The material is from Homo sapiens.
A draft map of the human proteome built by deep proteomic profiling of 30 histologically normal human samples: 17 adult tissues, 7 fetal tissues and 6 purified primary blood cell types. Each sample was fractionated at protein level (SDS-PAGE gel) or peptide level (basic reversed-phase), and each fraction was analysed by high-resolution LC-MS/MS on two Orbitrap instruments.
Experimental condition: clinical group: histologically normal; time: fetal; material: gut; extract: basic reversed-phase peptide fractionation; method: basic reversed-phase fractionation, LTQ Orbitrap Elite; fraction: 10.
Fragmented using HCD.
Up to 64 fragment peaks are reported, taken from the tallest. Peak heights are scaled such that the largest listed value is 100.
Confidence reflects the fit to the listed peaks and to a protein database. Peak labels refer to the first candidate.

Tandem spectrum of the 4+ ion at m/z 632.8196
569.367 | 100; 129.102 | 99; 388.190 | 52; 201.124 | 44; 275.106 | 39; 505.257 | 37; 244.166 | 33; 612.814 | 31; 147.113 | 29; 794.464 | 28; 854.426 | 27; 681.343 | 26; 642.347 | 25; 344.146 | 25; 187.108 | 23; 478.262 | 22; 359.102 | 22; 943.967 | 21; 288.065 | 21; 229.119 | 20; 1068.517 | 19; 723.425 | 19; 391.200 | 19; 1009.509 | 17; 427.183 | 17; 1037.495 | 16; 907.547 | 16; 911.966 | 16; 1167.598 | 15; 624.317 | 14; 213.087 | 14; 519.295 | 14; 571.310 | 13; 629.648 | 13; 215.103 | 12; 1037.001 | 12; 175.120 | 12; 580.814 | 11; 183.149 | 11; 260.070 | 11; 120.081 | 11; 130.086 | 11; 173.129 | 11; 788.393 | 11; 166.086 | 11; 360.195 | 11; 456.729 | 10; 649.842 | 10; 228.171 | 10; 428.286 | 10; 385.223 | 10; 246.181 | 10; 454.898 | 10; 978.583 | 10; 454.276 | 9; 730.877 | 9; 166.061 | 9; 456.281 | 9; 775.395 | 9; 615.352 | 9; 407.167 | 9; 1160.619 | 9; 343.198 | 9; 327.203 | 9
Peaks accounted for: 147.113 y1 | 244.166 y2 | 391.200 y3 | 519.295 y4 | 385.223 y6^2+ | 478.262 y7^2+ | 612.814 y10^2+ | 730.877 y12^2+ | 788.393 y13^2+ | 943.967 y16^2+ | 629.648 y16^3+ | 1037.001 y18^2+ | 228.171 b2 | 343.198 b3 | 456.281 b4 | 571.310 b5 | 642.347 b6 | 854.426 b8 | 1068.517 b10 | 1167.598 b11 | 681.343 b13^2+ | 129.102 y1-18 | 130.086 y1-17 | 327.203 y3-64 | 615.352 y5-17 | 1160.619 y10-64 | 580.814 y10-64^2+ | 911.966 y16-64^2+ | 428.286 a4 | 344.146 int DID | 407.167 int HGPD | 427.183 int PDVD | 1037.495 y18^2+ M+1
Match: KVDIDAPDVDVHGPDWHLKM(ox)PK [near certain, 99%]
Mods: oxidation on M20
Elemental formula: C113H174N30O34S
Calculated monoisotopic mass: 2527.2529 Da
Share of listed intensity explained: 49%
Backbone bonds with an ion: 17 of 21
Source protein: Neuroblast differentiation-associated protein AHNAK (AHNAK, Q09666)
Precursor neutral mass: 2527.249 Da